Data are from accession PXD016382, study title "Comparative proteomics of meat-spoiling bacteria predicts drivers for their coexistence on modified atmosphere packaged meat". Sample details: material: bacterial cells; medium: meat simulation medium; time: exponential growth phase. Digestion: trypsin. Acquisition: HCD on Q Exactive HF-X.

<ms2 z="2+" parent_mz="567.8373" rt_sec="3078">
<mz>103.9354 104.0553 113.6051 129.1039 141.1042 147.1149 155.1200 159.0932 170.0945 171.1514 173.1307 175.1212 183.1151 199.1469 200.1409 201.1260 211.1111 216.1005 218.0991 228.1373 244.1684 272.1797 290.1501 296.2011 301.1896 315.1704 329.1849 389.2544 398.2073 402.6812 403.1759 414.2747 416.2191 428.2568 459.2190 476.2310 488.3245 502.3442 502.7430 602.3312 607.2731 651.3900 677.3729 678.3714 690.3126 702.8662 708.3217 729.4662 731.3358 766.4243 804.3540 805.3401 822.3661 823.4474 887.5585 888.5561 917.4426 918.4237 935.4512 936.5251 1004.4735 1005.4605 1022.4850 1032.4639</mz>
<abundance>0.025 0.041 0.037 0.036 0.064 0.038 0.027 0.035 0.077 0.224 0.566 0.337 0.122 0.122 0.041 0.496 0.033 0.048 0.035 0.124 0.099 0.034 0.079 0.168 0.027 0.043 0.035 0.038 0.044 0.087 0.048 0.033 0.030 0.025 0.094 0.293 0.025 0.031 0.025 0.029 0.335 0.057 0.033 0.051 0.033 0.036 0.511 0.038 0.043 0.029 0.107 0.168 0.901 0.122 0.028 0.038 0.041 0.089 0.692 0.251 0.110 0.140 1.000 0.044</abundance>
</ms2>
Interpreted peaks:
171.1514  a2
175.1212  y1
199.1469  b2
389.2544  y3
488.3245  y4
651.3900  y5
766.4243  y6
823.4474  y7
936.5251  y8
Best match: VVLGDYVTLR (90%)
Cleavages seen: 7 of 9
Neutral mass: 1133.660 Da